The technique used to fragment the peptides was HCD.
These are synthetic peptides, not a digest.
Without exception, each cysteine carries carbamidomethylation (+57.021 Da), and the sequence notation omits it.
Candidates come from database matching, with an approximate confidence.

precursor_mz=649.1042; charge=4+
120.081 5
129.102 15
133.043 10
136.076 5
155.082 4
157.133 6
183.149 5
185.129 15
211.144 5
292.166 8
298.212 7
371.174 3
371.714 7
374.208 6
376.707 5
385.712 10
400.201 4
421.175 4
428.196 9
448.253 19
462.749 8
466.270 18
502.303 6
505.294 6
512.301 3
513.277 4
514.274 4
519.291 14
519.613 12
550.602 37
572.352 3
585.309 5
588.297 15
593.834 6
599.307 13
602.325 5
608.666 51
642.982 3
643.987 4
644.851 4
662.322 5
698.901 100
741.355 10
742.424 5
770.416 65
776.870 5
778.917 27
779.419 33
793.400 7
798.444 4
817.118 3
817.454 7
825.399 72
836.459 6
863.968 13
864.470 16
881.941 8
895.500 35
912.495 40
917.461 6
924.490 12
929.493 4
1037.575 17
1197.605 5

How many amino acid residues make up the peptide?
A total of 24 residues.

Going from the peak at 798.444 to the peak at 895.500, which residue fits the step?
The spacing comes out at 97.056. That corresponds to proline (P), residue mass 97.053.

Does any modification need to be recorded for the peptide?
No reportable modification.

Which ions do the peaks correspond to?
572.352 = y5, 798.444 = y7 +PE, 895.500 = y8 +P, 448.253 = y8++, 512.301 = y9++ +K, 593.834 = y10++ +Y, 698.901 = y12++ +PI, 466.270 = y12+++, 778.917 = y13++ +C, 519.613 = y13+++, 863.968 = y15++ +GL, 912.495 = y16++ +P, 608.666 = y16+++, 779.419 = y21+++, 817.118 = y22+++ +L, 602.325 = b6, 770.416 = b8 +PA, 385.712 = b8++, 924.490 = b10 +PG, 462.749 = b10++, 1037.575 = b11 +L, 519.291 = b11++, 1197.605 = b12 +C, 599.307 = b12++, 129.102 = y1-H2O, 376.707 = b8-H2O++, 742.424 = a8, 644.851 = p-NH3++++, 155.082 = int(PG), 183.149 = int(PI-CO), 211.144 = int(PI), 292.166 = int(YK), 371.174 = int(LCP), 374.208 = int(PIY), 428.196 = int(PGLC), 502.303 = int(PIYK), 133.043 = imm C(cam), 136.076 = imm Y, 817.454 = y22+++ isotope, 864.470 = y15++ isotope

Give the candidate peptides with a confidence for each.
1) SGLTRSPAPGLCPIYKPPETRPAK, probability 99%

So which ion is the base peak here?
m/z: 698.901 | Ion: y12++ | Description: the last 12 residues (PIYKPPETRPAK), charge 2+

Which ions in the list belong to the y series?
y5, y7, y8, y9, y10, y12, y13, y15, y16, y21 and y22.